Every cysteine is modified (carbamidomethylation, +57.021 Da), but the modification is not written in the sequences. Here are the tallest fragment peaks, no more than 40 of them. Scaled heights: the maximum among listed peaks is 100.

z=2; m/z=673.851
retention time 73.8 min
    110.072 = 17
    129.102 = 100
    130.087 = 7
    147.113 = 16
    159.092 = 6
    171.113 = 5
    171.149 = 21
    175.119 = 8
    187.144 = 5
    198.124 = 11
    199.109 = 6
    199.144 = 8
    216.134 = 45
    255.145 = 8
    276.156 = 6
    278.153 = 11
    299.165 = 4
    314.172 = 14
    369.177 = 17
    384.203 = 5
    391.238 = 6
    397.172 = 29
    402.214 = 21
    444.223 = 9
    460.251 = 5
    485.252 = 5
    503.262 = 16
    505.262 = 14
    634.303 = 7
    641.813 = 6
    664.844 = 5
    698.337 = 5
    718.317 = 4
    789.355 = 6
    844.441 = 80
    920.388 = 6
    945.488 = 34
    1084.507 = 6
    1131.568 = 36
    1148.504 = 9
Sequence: SKWTPLETQEK (confident)
Chemical formula: C60H95N15O20
Explained intensity: 67%
Bond coverage: 7 of 10
Protein: Polypeptide N-acetylgalactosaminyltransferase 6 (GALNT6, Q8NCL4)
Protein positions: 123-133
Protein's organism: Homo sapiens
Precursor neutral mass: 1345.687 Da
Matched peaks:
129.102  y(1)-H2O
130.087  y(1)-NH3
147.113  y(1)
159.092  imm. W
198.124  b(2)-H2O
199.109  b(2)-NH3
216.134  b(2)
276.156  y(2)
384.203  b(3)-H2O
402.214  b(3)
485.252  b(4)-H2O
503.262  b(4)
505.262  y(4)
634.303  y(5)
664.844  prec-H2O(2+)
698.337  int. PLETQE
844.441  y(7)
945.488  y(8)
1131.568  y(9)

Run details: Source species: Homo sapiens. Sample details: material: high-grade serous ovarian tumour tissue; clinical group: high-grade serous ovarian cancer. enzyme=trypsin. For these spectra the fragmentation method was HCD.